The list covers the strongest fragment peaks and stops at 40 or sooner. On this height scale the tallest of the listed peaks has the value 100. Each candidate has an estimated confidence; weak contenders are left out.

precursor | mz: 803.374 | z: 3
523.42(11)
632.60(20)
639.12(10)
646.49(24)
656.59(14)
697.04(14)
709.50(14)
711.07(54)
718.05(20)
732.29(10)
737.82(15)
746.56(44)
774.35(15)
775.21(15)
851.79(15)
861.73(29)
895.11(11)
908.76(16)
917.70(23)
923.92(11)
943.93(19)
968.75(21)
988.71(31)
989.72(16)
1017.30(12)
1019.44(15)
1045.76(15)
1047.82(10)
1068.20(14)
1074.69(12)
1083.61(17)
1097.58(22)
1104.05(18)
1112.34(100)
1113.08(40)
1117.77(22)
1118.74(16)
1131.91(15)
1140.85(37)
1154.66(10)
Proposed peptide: [+57.0215]-KGETFSC[+57.0215]MVGHEALPLAFTQK [about even]; KGE[+57.0215]TFSC[+57.0215]MVGHEALPLAFTQK [less likely]; K[+57.0215]GETFSC[+57.0215]MVGHEALPLAFTQK [less likely]
The site of the modification is ambiguous.
Precursor neutral mass: 2407.100 Da
Identified fragments for the first candidate:
y4	523.42
y8	917.70
y9	988.71
y10	1117.77
y12++	656.59
y16++	895.11
y17++	968.75
y18++	1019.44
y19++	1083.61
y20++	1112.34
b9	1097.58
b10	1154.66
b12++	711.07
b13++	746.56
b17++	943.93
b18++	1017.30
b20++	1131.91
b11++ or y17+++	646.49
y15++ or b15++	851.79
y9 iso1	989.72
y10 iso1	1118.74

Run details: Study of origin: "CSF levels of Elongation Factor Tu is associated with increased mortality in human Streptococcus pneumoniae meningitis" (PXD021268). The analysed material came from Homo sapiens. Sample details: material: cerebrospinal fluid; clinical group: pneumococcal meningitis; time: hospital admission, before antibiotics. The protein sample was treated with trypsin for digestion. Tandem mass spectra were obtained on LTQ Orbitrap by means of CID fragmentation. Low-resolution MS/MS; allow 0.5 m/z on fragment masses.